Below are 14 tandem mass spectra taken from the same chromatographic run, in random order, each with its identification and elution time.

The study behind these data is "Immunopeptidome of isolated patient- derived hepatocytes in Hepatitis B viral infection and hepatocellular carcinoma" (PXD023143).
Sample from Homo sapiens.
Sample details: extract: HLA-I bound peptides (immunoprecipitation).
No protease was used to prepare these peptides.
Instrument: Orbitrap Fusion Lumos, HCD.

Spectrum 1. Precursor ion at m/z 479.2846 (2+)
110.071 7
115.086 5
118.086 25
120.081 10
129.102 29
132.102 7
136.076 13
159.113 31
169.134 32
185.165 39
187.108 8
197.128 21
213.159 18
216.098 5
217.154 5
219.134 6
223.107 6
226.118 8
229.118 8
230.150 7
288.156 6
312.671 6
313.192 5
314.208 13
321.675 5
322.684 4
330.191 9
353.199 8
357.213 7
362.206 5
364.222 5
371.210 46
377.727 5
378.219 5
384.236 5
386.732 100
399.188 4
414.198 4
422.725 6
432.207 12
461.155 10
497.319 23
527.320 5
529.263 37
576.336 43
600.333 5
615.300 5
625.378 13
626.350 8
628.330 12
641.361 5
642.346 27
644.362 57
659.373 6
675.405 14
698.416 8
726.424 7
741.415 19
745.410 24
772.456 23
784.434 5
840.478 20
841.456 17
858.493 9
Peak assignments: 644.362 -> b6, 371.210 -> b7++, 185.165 -> a2, 118.086 -> y1, 745.410 -> y7, 840.478 -> b8, 741.415 -> b7, 213.159 -> b2, 314.208 -> y3, 432.207 -> int KSSE, 858.493 -> y8, 626.350 -> b6-H2O, 362.206 -> b7-H2O++, 217.154 -> y2, 322.684 -> b6++
Best match: VLKSSEPVV [near certain]
RT: 40.3 min

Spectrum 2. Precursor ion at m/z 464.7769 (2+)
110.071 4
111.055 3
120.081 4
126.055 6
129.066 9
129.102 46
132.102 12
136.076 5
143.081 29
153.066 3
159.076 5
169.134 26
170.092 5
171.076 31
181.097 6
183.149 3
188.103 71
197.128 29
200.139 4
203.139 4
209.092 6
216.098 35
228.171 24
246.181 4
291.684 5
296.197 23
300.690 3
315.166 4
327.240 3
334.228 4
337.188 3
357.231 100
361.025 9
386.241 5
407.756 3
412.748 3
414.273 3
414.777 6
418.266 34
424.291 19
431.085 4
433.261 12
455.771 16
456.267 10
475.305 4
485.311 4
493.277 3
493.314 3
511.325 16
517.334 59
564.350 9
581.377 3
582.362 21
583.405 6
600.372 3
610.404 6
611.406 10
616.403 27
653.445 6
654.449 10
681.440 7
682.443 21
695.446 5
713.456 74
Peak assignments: 357.231 -> y7++, 713.456 -> y7, 188.103 -> a2, 517.334 -> y5, 216.098 -> b2, 418.266 -> y4, 197.128 -> int PV, 616.403 -> y6, 169.134 -> int PV-CO, 228.171 -> int VK, 296.197 -> int PVV, 582.362 -> int PVVKSA, 424.291 -> int PVVK, 511.325 -> int PVVKS, 455.771 -> precursor-H2O++, 132.102 -> y1, 456.267 -> precursor-NH3++, 695.446 -> y7-H2O, 159.076 -> int SA, 386.241 -> int VKSA, 203.139 -> y2, 407.756 -> y8++, 414.273 -> int VVKS, 327.240 -> int VVK, 493.277 -> b5-H2O
Best match: NTPVVKSAL [near certain]
RT: 42.5 min

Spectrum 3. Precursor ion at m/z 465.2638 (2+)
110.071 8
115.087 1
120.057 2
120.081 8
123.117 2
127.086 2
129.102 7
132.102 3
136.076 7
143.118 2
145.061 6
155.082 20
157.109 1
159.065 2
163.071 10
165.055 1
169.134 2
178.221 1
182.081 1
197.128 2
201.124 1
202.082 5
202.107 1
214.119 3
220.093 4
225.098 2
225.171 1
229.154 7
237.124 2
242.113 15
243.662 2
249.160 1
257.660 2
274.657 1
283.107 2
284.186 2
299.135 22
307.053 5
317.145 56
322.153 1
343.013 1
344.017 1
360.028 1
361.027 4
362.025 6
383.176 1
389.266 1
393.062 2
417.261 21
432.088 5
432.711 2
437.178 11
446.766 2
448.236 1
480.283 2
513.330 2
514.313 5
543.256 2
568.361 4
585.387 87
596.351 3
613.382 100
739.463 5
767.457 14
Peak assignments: 613.382 -> b5, 585.387 -> a5, 317.145 -> y4, 299.135 -> y4-H2O, 417.261 -> b3, 155.082 -> int PG, 242.113 -> int PGS, 767.457 -> b7, 163.071 -> y2, 120.081 -> imm F, 145.061 -> y2-H2O, 514.313 -> b4, 739.463 -> a7, 202.082 -> y3-H2O, 220.093 -> y3, 596.351 -> b5-NH3, 127.086 -> int PG-CO, 257.660 -> b4++, 197.128 -> int PV, 169.134 -> int PV-CO, 389.266 -> a3
Best match: RLFPVPGSG [near certain]
RT: 59.5 min

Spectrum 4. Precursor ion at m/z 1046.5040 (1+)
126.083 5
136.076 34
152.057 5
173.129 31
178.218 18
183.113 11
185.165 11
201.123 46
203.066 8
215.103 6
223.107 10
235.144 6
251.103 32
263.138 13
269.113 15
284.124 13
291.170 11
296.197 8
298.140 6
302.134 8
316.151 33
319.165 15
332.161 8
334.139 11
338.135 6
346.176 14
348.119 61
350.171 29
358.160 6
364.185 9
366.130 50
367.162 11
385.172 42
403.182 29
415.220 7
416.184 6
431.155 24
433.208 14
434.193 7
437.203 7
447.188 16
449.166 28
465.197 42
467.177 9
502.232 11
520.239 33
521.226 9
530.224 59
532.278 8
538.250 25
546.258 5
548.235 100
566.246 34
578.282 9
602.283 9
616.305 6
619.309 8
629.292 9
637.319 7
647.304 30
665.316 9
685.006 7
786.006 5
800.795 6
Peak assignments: 548.235 -> b5-H2O, 348.119 -> int DSY-H2O, 366.130 -> int DSY, 201.123 -> b2, 465.197 -> int VDSY, 385.172 -> b4-H2O, 136.076 -> imm Y, 566.246 -> b5, 316.151 -> b3, 251.103 -> y2-H2O, 173.129 -> a2, 647.304 -> b6-H2O, 403.182 -> b4, 350.171 -> int SYV, 538.250 -> a5, 269.113 -> y2, 284.124 -> int VDS-H2O, 665.316 -> b6, 364.185 -> y3-H2O, 302.134 -> int VDS, 332.161 -> int SYV-H2O, 637.319 -> a6
Best match: TVDSYVISY [near certain]
RT: 66.6 min

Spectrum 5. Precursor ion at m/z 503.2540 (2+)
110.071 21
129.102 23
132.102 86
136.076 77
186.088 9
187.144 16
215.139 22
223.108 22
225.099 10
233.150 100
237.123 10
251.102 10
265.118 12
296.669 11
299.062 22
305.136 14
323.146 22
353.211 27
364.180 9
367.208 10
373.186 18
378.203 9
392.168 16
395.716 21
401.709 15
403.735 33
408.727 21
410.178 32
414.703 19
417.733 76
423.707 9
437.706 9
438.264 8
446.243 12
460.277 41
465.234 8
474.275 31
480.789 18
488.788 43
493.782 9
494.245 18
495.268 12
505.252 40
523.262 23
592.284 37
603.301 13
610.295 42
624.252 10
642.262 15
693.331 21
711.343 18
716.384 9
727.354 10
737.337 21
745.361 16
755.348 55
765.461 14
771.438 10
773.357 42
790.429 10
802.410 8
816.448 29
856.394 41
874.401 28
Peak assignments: 233.150 -> y2, 132.102 -> y1, 136.076 -> imm Y, 755.348 -> b7-H2O, 610.295 -> b6, 773.357 -> b7, 856.394 -> b8-H2O, 505.252 -> b5-H2O, 592.284 -> b6-H2O, 410.178 -> b4, 874.401 -> b8, 523.262 -> b5, 323.146 -> b3, 223.108 -> int SY-CO, 215.139 -> y2-H2O, 110.071 -> imm H, 494.245 -> precursor-H2O++, 745.361 -> a7, 392.168 -> b4-H2O, 401.709 -> y7-H2O++, 305.136 -> b3-H2O, 495.268 -> a5, 265.118 -> int YT, 225.099 -> int HS, 251.102 -> int SY, 237.123 -> int YT-CO, 437.706 -> b8++, 186.088 -> b2, 378.203 -> y3-H2O, 802.410 -> y7-H2O, 465.234 -> y4-H2O
Best match: GQHSISYTL [near certain]
RT: 51.1 min

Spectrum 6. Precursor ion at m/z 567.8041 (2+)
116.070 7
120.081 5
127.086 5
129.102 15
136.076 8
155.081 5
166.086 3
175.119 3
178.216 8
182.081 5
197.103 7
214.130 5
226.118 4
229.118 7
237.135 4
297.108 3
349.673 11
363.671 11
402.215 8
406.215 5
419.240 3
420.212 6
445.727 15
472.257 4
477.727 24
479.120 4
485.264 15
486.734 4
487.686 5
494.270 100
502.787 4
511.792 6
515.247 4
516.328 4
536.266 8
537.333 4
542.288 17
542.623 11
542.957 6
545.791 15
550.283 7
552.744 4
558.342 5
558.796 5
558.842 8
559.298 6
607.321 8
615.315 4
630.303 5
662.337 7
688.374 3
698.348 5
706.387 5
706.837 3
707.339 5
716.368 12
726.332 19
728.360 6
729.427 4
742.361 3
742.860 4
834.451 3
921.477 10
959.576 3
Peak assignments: 485.264 -> b9++, 716.368 -> b7, 921.477 -> y8, 402.215 -> y3-NH3, 607.321 -> y5, 197.103 -> b2-NH3, 559.298 -> precursor-H2O++ isotope, 706.387 -> y6, 120.081 -> imm F, 558.796 -> precursor-H2O++, 214.130 -> b2, 615.315 -> b6, 834.451 -> y7, 419.240 -> y3, 166.086 -> y1, 688.374 -> y6-H2O
Best match: GRSQVSTPRF [near certain]
RT: 37.7 min

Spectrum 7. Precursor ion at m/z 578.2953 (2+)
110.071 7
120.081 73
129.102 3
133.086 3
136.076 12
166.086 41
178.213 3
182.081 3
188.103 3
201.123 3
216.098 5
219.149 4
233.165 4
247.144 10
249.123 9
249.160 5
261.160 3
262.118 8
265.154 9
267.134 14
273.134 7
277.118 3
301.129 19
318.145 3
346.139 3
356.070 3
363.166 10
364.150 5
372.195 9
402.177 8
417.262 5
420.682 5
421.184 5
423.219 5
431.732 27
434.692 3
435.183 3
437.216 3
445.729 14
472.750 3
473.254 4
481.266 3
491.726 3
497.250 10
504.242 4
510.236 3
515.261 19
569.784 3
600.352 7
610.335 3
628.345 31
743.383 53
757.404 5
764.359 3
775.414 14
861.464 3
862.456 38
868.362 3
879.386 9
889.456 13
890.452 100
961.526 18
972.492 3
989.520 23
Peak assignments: 120.081 -> imm F, 166.086 -> y1, 628.345 -> b5, 301.129 -> b2, 515.261 -> b4, 775.414 -> b6, 267.134 -> y2, 889.456 -> b7, 136.076 -> imm Y, 497.250 -> b4-H2O, 363.166 -> y3-H2O, 249.123 -> y2-H2O, 402.177 -> b3, 262.118 -> int FN, 600.352 -> a5, 273.134 -> a2, 110.071 -> imm H, 364.150 -> y3-NH3, 757.404 -> b6-H2O, 216.098 -> int NT, 233.165 -> int IF-CO, 610.335 -> b5-H2O, 861.464 -> a7, 188.103 -> int NT-CO, 510.236 -> y4-H2O, 261.160 -> int IF, 569.784 -> precursor-NH3++, 972.492 -> b8-H2O
Best match: HYTIIFNTF [near certain]
RT: 79.6 min

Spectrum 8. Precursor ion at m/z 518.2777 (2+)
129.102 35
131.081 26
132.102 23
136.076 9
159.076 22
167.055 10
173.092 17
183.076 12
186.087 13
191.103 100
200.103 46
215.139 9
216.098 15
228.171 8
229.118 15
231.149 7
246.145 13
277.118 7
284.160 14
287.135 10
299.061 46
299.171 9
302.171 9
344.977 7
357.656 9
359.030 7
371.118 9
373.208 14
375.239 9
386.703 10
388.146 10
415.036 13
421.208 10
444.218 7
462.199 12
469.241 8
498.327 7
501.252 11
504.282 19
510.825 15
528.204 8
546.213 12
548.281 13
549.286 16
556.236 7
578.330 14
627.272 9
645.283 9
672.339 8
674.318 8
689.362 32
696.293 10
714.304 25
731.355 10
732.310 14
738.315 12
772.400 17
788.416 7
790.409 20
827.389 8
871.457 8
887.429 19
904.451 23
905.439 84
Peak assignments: 689.362 -> b6, 132.102 -> y1, 904.451 -> b8, 790.409 -> b7, 887.429 -> b8-NH3, 504.282 -> b4, 772.400 -> b7-H2O, 229.118 -> y2-NH3, 246.145 -> y2, 462.199 -> int FEGQ, 386.703 -> b7-H2O++, 287.135 -> int GQT, 375.239 -> b3, 672.339 -> b6-NH3, 228.171 -> b2, 444.218 -> b8-NH3++
Best match: KVFEGQTNI [near certain]
RT: 43.6 min

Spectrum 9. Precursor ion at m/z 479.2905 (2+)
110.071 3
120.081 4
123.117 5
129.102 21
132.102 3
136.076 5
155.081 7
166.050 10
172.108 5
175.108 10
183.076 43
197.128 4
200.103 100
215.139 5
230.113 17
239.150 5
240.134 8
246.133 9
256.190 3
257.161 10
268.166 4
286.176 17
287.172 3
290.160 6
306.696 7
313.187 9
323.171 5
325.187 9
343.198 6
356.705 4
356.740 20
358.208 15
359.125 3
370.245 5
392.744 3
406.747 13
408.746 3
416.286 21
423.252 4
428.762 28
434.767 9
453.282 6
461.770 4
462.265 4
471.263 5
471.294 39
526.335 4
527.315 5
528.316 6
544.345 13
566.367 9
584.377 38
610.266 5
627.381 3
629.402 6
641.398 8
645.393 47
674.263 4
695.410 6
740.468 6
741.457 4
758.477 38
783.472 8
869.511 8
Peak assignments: 200.103 -> b2, 645.393 -> y6, 183.076 -> b2-NH3, 471.294 -> int ITQK, 758.477 -> y7, 416.286 -> y4, 230.113 -> int TQ, 358.208 -> int TQK, 544.345 -> y5, 175.108 -> y2, 257.161 -> int QK, 325.187 -> int QIT-H2O, 434.767 -> y8-H2O++, 313.187 -> b3, 783.472 -> b7, 869.511 -> y8-NH3, 343.198 -> int QIT, 740.468 -> y7-H2O, 527.315 -> y5-NH3, 172.108 -> a2, 370.245 -> int QKI, 215.139 -> int IT, 197.128 -> int IT-H2O, 741.457 -> y7-NH3, 627.381 -> y6-H2O
Best match: AQITQKIGV [near certain]
RT: 45.4 min

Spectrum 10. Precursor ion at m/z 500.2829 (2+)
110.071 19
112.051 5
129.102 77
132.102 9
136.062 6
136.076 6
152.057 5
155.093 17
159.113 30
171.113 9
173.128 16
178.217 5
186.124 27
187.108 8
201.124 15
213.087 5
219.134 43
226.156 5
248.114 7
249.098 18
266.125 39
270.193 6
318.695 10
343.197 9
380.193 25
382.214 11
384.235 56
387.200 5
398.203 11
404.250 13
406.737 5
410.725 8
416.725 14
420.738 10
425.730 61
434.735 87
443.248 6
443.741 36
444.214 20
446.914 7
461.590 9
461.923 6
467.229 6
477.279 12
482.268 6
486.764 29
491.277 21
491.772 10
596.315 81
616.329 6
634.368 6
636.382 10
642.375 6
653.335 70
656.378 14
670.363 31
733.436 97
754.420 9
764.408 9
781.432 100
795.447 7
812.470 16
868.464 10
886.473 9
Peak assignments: 781.432 -> b7, 434.735 -> b8++, 596.315 -> b5, 653.335 -> b6, 425.730 -> b8-H2O++, 384.235 -> b3, 219.134 -> y2, 186.124 -> int GK, 491.277 -> precursor-H2O++, 201.124 -> y2-H2O, 404.250 -> y4, 382.214 -> b7-H2O++, 398.203 -> int PDGK, 868.464 -> b8, 491.772 -> precursor-NH3++, 764.408 -> b7-NH3, 132.102 -> y1, 616.329 -> y6, 270.193 -> b2, 213.087 -> int PD
Best match: RLNPDGKSI [near certain]
RT: 29.2 min

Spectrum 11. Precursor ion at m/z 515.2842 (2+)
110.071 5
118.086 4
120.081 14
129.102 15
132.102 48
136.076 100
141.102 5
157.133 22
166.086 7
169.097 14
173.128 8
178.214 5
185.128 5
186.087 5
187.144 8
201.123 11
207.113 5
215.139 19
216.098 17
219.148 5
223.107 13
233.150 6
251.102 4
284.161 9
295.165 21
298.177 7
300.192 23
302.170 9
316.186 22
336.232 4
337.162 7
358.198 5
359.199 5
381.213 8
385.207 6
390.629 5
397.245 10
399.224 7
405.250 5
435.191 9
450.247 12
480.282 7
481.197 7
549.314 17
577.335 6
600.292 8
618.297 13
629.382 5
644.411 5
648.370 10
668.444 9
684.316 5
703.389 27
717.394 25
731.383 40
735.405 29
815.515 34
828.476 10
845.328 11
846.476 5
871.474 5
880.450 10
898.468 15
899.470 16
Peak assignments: 136.076 -> imm Y, 132.102 -> y1, 735.405 -> b7, 717.394 -> b7-H2O, 295.165 -> y2, 899.470 -> b8 isotope, 898.468 -> b8, 648.370 -> b6, 880.450 -> b8-H2O, 577.335 -> b5, 359.199 -> b7-H2O++, 405.250 -> b3
Best match: KYLTAASYL [very likely]
RT: 61.2 min

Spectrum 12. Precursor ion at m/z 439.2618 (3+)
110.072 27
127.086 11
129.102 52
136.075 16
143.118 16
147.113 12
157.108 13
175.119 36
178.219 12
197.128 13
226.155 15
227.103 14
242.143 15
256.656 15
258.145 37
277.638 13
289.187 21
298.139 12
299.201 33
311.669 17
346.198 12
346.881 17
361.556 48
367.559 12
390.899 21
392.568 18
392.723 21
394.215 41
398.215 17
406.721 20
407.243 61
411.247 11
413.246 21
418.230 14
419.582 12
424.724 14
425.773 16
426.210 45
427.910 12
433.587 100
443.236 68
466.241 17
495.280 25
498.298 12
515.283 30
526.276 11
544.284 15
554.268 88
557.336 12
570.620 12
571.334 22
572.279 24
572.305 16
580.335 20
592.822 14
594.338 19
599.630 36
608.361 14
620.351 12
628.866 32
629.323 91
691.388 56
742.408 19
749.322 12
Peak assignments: 433.587 -> precursor-NH3+++, 691.388 -> y5, 175.119 -> y1, 495.280 -> b4-NH3, 571.334 -> b9++, 580.335 -> y9++, 594.338 -> y4, 466.241 -> y3, 425.773 -> b7++, 136.075 -> imm Y, 256.656 -> b4++, 608.361 -> b5-NH3, 157.108 -> b2++, 346.198 -> y5++, 498.298 -> b8-H2O++
Best match: RRAQLPKYQR [near certain]
RT: 25.9 min

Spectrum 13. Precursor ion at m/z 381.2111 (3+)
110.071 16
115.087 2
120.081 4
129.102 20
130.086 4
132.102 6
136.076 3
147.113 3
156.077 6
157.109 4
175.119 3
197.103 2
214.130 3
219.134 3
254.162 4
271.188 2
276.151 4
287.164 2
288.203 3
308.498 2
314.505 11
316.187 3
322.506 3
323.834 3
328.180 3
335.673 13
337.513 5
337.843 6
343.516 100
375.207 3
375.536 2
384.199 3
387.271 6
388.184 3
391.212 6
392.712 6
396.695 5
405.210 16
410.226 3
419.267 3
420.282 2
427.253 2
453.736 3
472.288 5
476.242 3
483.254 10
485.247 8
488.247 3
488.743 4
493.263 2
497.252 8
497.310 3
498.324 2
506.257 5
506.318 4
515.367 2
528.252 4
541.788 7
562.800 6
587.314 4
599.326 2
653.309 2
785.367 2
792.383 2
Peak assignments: 405.210 -> b6-NH3++, 335.673 -> b5++, 497.252 -> b8-NH3++, 132.102 -> y1, 472.288 -> y4, 157.109 -> b2++, 587.314 -> y5, 316.187 -> y3, 375.207 -> precursor-H2O+++, 219.134 -> y2, 453.736 -> b7-NH3++, 410.226 -> b3-NH3, 214.130 -> b3++, 493.263 -> y8++, 375.536 -> precursor-NH3+++, 427.253 -> b3, 653.309 -> b5-NH3
Best match: RRNQDRPSL [near certain]
RT: 23.2 min

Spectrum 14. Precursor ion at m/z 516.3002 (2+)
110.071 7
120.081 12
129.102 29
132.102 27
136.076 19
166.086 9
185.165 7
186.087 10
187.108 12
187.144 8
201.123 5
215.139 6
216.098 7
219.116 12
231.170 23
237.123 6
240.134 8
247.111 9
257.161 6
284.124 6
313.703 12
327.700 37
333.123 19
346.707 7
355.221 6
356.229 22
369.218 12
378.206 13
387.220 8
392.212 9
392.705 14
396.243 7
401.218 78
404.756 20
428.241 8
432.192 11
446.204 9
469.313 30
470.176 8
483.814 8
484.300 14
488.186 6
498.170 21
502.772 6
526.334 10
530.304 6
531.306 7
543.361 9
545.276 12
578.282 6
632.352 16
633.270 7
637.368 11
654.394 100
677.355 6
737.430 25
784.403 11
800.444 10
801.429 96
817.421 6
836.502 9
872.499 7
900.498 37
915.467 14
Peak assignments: 654.394 -> b6, 801.429 -> b7, 401.218 -> b7++, 900.498 -> b8, 327.700 -> b6++, 469.313 -> b4, 132.102 -> y1, 737.430 -> b7-CH4SO, 231.170 -> y2, 356.229 -> b3, 333.123 -> int GQM[+15.9949], 392.705 -> b7-NH3++, 484.300 -> precursor-CH4SO++, 378.206 -> y3, 219.116 -> int M[+15.9949]V-CO, 784.403 -> b7-NH3, 637.368 -> b6-NH3, 432.192 -> int GQM[+15.9949]V, 526.334 -> b5, 186.087 -> int GQ, 247.111 -> int M[+15.9949]V, 446.204 -> int LGQM[+15.9949], 836.502 -> b8-CH4SO, 392.212 -> b7-H2O++, 240.134 -> b2-NH3, 872.499 -> a8, 257.161 -> b2
Best match: KQVLGQM[+15.9949]VI [near certain]
RT: 50.8 min